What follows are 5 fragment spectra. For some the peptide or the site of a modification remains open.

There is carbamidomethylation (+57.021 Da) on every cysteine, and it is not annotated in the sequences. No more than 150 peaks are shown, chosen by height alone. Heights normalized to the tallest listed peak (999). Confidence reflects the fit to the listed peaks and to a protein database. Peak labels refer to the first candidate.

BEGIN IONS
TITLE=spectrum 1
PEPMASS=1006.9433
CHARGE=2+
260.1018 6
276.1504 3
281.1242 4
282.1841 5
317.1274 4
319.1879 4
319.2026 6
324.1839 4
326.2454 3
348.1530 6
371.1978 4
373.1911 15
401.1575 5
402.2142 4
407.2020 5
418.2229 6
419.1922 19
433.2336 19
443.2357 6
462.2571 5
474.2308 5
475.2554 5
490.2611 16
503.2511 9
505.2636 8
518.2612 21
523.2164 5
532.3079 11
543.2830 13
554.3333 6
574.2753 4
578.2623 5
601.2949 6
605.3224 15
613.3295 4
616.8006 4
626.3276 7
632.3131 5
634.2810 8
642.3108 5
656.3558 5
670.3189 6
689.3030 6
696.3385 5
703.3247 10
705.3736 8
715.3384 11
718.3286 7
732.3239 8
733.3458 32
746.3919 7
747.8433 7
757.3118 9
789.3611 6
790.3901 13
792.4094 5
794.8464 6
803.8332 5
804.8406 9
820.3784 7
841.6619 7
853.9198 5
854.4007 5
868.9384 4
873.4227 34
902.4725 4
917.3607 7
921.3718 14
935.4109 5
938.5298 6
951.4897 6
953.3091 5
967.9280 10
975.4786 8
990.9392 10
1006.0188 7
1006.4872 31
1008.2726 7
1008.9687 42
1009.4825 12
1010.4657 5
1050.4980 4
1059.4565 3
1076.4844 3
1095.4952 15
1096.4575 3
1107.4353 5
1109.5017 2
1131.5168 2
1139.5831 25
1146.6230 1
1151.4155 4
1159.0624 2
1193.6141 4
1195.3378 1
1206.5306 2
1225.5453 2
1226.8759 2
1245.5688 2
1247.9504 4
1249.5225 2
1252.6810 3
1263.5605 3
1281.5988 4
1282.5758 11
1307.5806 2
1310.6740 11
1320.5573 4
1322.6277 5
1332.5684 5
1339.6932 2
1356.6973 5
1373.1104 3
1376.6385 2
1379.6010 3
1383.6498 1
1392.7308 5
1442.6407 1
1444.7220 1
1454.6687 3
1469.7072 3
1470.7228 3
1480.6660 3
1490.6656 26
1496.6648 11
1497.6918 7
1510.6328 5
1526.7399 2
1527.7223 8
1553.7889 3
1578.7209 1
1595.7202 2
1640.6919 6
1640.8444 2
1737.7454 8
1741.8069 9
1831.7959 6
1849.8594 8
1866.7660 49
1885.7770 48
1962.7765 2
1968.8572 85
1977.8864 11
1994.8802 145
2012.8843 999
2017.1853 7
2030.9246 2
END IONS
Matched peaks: no assignments
Top hit: no peptide assigned

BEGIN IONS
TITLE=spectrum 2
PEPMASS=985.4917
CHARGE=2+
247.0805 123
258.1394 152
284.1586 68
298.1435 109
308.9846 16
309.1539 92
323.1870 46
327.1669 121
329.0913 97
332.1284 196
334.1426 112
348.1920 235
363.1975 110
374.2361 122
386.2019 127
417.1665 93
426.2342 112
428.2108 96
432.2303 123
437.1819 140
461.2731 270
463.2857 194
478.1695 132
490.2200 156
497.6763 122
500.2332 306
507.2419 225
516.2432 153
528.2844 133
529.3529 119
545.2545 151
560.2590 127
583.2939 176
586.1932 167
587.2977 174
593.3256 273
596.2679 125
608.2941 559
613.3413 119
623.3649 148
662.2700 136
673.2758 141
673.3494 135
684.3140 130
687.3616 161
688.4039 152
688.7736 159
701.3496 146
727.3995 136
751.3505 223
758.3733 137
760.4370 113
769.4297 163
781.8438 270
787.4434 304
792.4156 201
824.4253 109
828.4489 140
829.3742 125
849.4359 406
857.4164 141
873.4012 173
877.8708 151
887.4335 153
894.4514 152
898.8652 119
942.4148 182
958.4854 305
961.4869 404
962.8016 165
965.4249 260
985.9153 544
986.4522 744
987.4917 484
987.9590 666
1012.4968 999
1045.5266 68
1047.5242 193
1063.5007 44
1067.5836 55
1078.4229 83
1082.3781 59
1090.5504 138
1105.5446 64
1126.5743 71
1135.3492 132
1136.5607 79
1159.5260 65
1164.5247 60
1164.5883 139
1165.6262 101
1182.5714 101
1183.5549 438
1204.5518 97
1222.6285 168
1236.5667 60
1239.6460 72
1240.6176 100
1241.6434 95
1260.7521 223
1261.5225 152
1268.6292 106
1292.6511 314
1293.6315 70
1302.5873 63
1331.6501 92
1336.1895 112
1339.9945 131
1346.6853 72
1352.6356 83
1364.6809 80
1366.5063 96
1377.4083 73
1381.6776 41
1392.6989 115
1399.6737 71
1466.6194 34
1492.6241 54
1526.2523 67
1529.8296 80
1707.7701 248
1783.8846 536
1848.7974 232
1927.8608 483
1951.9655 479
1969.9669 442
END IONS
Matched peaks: 507.2419 y5; 608.2941 y6; 792.4156 y8; 849.4359 y9; 1012.4968 y10; 1240.6176 y12; 1783.8846 y18; 516.2432 b6; 958.4854 b10; 490.2200 y5-NH3
Top hit: VSANGSTLN[Deamidated]IYGALTSDTGK
Match confidence: 0.70
Next best: VSAN[Deamidated]GSTLNIYGALTSDTGK (prob. 0.05)
Localization is not certain.

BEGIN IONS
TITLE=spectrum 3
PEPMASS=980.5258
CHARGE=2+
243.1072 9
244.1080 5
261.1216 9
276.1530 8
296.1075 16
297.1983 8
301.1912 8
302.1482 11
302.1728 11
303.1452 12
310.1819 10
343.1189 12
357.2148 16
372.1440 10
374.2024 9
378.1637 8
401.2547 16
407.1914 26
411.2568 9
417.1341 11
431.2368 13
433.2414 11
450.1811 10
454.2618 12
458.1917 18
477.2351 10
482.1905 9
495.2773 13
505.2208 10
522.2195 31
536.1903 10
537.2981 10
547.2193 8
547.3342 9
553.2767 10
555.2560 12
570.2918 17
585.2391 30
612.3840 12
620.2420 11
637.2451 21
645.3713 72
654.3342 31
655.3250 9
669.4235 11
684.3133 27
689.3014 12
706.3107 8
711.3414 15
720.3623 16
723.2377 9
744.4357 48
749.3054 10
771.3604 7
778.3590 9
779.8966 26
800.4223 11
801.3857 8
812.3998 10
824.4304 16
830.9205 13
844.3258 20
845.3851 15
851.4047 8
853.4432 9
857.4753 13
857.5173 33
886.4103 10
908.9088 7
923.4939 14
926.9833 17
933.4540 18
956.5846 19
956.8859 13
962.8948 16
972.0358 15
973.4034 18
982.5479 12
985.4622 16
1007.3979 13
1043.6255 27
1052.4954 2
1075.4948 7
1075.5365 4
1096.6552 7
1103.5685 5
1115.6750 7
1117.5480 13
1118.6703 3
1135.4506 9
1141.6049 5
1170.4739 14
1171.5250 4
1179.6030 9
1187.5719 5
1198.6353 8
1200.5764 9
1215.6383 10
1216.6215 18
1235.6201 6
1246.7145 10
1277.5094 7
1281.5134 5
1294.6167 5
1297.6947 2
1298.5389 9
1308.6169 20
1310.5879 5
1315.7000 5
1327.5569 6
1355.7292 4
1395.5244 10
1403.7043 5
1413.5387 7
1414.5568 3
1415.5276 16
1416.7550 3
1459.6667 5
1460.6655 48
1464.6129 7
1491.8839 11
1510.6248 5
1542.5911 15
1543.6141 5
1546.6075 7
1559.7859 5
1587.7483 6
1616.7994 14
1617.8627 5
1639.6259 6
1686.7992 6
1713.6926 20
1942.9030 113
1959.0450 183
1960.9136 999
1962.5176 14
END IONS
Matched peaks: 431.2368 y3; 645.3713 y5; 744.4357 y6; 857.5173 y7; 956.5846 y8; 1043.6255 y9; 845.3851 b9; 1215.6383 b13; 1096.6552 y10-H2O; 800.4223 y15-NH3++; 570.2918 b7-H2O; 985.4622 b11-H2O; 1959.0450 parent
Top hit: VVGSSGTQEASVLVTIQQR via the M+1 peak
Match confidence: 0.80
Next best: none

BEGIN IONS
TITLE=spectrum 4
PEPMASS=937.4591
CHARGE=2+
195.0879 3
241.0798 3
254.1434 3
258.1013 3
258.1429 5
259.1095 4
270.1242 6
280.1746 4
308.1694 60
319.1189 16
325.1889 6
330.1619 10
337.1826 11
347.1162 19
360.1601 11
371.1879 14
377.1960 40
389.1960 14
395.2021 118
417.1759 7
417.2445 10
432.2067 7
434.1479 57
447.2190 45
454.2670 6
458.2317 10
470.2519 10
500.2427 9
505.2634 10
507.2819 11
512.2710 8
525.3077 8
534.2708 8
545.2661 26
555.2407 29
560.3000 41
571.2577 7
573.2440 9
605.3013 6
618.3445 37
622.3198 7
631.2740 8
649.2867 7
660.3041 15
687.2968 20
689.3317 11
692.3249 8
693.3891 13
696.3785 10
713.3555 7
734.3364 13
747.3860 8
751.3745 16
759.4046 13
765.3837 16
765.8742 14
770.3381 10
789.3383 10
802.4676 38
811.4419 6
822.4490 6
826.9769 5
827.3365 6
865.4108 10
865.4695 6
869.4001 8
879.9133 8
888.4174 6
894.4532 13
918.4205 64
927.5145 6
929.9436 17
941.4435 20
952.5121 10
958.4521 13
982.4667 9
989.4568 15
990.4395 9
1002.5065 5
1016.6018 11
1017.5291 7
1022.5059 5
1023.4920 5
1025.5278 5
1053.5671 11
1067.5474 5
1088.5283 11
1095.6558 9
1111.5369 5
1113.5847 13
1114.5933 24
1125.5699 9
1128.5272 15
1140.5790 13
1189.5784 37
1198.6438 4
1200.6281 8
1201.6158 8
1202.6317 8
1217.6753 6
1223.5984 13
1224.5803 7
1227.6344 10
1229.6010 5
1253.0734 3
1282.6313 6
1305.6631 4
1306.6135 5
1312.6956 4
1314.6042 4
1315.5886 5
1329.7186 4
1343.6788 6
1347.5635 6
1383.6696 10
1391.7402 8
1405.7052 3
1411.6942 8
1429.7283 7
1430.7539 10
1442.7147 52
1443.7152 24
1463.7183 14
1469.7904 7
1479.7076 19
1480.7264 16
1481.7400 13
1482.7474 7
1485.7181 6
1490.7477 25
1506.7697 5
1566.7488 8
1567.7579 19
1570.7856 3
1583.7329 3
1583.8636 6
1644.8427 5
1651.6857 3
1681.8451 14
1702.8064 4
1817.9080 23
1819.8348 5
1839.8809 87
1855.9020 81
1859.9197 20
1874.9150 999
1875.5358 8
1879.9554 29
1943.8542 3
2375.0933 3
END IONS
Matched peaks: 447.2190 y4; 560.3000 y5; 1224.5803 y10; 1479.7076 y13; 1566.7488 y14; 195.0879 b2; 308.1694 b3; 395.2021 b4; 751.3745 b8; 1128.5272 b11; 1314.6042 b12; 258.1429 y2-H2O; 377.1960 b4-H2O; 280.1746 a3
Top hit: GHLSPTGTTEFWLGNEK
Match confidence: 0.90
Next best: none

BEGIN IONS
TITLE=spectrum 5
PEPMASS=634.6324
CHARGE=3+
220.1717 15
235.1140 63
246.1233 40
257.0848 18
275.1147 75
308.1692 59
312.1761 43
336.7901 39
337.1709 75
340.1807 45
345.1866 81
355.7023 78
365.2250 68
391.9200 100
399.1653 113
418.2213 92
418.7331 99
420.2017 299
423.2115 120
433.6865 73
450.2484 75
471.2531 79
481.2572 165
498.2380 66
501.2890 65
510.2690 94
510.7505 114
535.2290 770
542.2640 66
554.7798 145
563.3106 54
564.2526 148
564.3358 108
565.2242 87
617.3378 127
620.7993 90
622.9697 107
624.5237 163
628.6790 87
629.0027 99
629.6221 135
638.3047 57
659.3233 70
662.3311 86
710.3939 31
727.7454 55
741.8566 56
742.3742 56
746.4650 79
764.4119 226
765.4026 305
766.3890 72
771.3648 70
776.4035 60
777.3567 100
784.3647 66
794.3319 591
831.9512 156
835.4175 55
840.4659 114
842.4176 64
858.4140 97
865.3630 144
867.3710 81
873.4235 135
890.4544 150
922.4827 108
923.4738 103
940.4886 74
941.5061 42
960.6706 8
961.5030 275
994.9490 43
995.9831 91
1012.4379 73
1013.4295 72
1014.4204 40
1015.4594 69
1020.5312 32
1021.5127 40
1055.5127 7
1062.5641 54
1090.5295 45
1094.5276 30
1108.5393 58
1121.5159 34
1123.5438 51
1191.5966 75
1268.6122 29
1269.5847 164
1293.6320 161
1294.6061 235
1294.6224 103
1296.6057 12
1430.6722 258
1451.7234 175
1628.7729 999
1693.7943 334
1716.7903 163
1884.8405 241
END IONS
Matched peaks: 420.2017 y4; 535.2290 y5; 794.3319 y7; 865.3630 y8; 1012.4379 y9; 1293.6320 y12; 1430.6722 y13; 1628.7729 y15; 858.4140 y16++; 777.3567 b7; 890.4544 b8; 1108.5393 b10; 554.7798 b10++; 1268.6122 b11; 741.8566 b13++; 638.3047 y12-H2O++; 510.2690 b9-H2O++; 1090.5295 b10-H2O; 246.1233 a2
Top hit: WSPTHPALFACVDGMGR
Match confidence: 0.99
Next best: none

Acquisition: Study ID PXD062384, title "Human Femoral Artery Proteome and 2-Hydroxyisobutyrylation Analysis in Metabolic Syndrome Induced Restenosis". The sample derives from Homo sapiens. Cleaved with trypsin. Measurements were performed with timsTOF Pro as the instrument. The peak lists were processed by MaxQuant, which moves fragments of known charge to their 1+ m/z.